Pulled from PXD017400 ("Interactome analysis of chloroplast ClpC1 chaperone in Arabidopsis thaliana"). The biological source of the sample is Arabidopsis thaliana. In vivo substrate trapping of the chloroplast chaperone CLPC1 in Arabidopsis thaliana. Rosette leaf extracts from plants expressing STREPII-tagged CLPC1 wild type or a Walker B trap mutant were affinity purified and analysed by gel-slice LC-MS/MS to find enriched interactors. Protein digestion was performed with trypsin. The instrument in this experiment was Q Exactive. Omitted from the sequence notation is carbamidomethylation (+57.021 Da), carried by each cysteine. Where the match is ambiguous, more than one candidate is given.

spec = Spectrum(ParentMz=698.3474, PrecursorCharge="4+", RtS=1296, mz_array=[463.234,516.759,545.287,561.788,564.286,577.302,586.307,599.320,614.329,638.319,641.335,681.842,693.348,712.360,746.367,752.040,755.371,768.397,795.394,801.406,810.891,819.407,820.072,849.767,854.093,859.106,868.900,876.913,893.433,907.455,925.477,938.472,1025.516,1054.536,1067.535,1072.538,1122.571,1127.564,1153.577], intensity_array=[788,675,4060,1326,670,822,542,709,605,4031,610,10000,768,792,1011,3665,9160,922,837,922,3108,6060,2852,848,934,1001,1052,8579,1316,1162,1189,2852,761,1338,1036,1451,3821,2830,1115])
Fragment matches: 545.287: y10++, 638.319: y11++ +W, 681.842: y12++ +S, 755.371: y13++ +F, 819.407: y14++ +Q, 876.913: y15++ +D, 752.040: y20+++, 925.477: b9, 463.234: b9++, 1153.577: b11 +ID, 577.302: b11++, 641.335: b12++ +Q, 1072.538: y10-NH3, 746.367: y13-H2O++, 810.891: y14-NH3++, 907.455: b9-H2O
Possible peptides:
  LTGKHETASIDQFSWGVANRGCSIR	0.90
Molecular formula: C119H188N38O38S
Precursor mass error: -2.2 ppm
Share of listed intensity explained: 66%
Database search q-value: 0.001
Precursor neutral mass: 2789.360 Da
Order not fixed by the main ion series: L1-H5, E6-S9, G16-R25